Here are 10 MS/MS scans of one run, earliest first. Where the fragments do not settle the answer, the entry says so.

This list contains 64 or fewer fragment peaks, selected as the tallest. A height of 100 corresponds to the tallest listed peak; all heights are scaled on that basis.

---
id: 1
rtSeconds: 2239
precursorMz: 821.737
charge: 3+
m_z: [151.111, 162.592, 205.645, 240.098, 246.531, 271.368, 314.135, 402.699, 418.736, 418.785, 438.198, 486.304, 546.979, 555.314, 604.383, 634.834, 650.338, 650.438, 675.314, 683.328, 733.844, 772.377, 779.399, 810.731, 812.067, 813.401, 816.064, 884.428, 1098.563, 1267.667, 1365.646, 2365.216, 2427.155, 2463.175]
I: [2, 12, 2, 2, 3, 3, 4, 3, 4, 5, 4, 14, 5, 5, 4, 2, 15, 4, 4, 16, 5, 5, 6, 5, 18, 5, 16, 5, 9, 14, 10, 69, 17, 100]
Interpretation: S[Phospho]VKAALYATIQSQT[Phospho]VPEEVLR
Estimated confidence: very low, 15%
Next best: S[Phospho]VKAALYATIQS[Phospho]QTVPEEVLR (very low, 15%); SVKAALY[Phospho]ATIQS[Phospho]QTVPEEVLR (very low, 5%); SVKAALY[Phospho]ATIQSQT[Phospho]VPEEVLR (very low, 5%)
The fragments leave the site open.
Explained peaks under the best match: 816.064 = p-NH3^3; 683.328 = y11^2; 650.338 = b6; 1267.667 = y11-H3PO4; 1365.646 = y11; 1098.563 = b10; 813.401 = b7; 884.428 = b8

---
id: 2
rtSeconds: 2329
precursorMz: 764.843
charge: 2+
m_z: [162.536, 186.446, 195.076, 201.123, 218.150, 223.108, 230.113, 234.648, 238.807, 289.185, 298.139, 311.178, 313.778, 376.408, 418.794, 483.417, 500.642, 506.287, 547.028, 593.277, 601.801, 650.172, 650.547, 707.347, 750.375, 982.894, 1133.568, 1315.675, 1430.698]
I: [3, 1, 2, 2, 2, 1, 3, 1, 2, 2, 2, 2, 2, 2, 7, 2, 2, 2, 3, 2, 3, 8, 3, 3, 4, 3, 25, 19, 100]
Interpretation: DLS[Phospho]PTNRDNFAAK
Estimated confidence: fairly high, 90%
Mods: phosphorylation on S3 | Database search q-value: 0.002
Explained peaks: 1133.568 = y10; 1315.675 = y12-H3PO4; 601.801 = y11-H3PO4^2; 218.150 = y2; 298.139 = b3-H3PO4; 289.185 = y3; 201.123 = a2

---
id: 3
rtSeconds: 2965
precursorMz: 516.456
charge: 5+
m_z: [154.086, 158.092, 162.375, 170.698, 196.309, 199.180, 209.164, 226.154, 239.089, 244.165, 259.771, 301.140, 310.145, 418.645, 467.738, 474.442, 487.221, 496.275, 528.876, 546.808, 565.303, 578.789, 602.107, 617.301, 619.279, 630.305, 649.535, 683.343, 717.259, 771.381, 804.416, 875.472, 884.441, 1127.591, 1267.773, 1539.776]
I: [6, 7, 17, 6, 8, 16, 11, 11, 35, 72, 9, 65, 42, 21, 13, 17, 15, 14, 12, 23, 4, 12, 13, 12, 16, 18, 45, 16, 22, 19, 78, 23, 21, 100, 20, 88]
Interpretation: not identified

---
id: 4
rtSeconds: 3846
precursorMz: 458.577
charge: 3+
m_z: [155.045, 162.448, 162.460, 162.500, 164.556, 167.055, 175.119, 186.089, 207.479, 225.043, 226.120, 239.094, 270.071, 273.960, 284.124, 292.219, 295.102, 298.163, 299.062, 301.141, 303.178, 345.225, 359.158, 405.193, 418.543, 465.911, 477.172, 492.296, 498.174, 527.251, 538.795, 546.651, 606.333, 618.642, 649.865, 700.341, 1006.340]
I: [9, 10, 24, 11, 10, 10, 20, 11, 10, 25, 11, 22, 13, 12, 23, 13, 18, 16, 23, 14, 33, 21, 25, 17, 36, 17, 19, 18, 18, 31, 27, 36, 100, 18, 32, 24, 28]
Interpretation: DKPADLQNFGLR
Estimated confidence: fairly high, 90%
Mods: none | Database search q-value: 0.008
Explained peaks: 606.333 = y5; 527.251 = b5; 284.124 = PAD internal; 345.225 = y3; 175.119 = y1; 492.296 = y4; 226.120 = b2-H2O

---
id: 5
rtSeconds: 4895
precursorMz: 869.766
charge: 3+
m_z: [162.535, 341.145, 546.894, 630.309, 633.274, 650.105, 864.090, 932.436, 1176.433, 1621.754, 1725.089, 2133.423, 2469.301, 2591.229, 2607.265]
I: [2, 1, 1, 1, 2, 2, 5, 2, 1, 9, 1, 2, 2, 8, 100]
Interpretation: unknown

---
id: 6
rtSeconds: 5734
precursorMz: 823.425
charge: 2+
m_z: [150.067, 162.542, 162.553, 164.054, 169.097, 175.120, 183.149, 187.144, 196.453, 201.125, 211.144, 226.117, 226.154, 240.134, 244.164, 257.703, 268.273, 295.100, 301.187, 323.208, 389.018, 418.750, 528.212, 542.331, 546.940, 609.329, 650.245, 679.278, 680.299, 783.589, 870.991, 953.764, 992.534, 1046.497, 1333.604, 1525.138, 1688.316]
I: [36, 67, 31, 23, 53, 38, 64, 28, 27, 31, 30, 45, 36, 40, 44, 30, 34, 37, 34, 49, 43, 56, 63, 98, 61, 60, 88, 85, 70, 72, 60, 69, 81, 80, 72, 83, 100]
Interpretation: unknown

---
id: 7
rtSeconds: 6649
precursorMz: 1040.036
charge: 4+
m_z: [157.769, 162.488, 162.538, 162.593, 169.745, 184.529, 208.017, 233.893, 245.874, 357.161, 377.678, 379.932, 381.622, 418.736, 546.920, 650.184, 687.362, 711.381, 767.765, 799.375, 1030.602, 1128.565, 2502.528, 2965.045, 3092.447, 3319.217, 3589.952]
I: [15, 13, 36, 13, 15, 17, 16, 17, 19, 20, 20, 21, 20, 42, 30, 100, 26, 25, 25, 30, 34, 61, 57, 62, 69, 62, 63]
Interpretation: none found

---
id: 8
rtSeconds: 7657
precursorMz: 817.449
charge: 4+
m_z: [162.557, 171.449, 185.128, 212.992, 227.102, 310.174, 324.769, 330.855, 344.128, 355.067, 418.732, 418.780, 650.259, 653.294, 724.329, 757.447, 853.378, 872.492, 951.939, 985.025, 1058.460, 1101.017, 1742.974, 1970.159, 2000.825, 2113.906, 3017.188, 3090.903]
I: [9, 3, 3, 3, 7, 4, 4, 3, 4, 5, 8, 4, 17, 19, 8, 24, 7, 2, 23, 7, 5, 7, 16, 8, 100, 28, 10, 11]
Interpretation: KLQELLEHPPLETTLPEPETTLPEAVTIK
Estimated confidence: low, 60%
Explained peaks: 757.447 = y7; 1742.974 = b15; 985.025 = b17^2

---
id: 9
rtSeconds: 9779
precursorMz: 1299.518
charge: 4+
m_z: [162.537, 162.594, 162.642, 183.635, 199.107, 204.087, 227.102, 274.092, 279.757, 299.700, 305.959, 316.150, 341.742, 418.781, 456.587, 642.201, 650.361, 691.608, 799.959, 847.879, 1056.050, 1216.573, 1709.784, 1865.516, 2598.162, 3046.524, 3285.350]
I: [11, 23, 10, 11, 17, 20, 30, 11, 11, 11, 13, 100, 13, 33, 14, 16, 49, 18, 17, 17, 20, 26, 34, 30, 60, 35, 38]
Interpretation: no reliable match

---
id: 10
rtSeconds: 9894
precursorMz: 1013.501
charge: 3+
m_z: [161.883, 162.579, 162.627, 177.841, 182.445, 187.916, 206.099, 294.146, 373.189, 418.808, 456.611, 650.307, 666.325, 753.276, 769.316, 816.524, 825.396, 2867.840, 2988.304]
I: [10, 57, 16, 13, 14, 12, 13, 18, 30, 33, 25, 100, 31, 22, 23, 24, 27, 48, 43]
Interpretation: unknown

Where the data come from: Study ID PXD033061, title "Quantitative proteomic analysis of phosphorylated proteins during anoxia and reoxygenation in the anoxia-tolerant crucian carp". Origin (species): Carassius carassius. The study asks how protein phosphorylation in the brain and liver of the anoxia-tolerant crucian carp changes during anoxia and reoxygenation. Fish were kept 5 days in normoxia, 5 days in anoxia, or 5 days in anoxia followed by 1 day of reoxygenation, and phosphopeptides were quantified label-free. This deposit holds only brain runs. Proteins were cut into peptides with trypsin. The peptides were measured on Q Exactive.